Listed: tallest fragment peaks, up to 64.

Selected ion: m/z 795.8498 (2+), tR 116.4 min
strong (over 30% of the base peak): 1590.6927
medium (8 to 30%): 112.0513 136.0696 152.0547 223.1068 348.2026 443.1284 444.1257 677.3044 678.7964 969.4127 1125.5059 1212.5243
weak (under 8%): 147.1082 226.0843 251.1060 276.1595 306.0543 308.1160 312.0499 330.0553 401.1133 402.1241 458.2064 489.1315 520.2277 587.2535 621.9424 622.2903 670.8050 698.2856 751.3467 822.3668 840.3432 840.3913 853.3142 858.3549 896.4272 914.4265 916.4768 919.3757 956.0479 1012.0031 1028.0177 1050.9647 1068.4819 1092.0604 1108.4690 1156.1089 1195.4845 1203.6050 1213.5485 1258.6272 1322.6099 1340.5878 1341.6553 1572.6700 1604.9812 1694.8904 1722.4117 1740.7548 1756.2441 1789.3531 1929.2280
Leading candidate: SYGASGVEYSDQAEK [99%]
Mods: none; Molecular formula: C67H99N17O28; Theoretical neutral mass: 1589.6845 Da; Precursor mass error: +0.3 ppm; Matched intensity: 49%; Bond coverage: 7 of 14; Neutral mass: 1589.685 Da
Identified fragments: 223.1068 [a2], 251.1060 [b2], 276.1595 [y2], 622.2903 [b7], 670.8050 [y13²⁺], 677.3044 [y6], 822.3668 [y7-H2O], 969.4127 [y8], 1068.4819 [y9], 1108.4690 [y10-NH3], 1125.5059 [y10], 1212.5243 [y11], 1322.6099 [y13-H2O], 1340.5878 [y13], 1590.6927 [prec]

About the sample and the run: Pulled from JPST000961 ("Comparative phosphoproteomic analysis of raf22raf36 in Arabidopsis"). This sample is of Arabidopsis thaliana origin. The study examines how the Raf-like kinases Raf36 and Raf22, which act downstream of SnRK2 kinases, shape abscisic acid (ABA) signalling in Arabidopsis. Phosphoproteomes of wild-type and raf22raf36-1 double mutant plants were compared to find proteins phosphorylated downstream of these kinases. Digestion enzyme: trypsin. The experiment used TripleTOF 5600 as its mass spectrometer.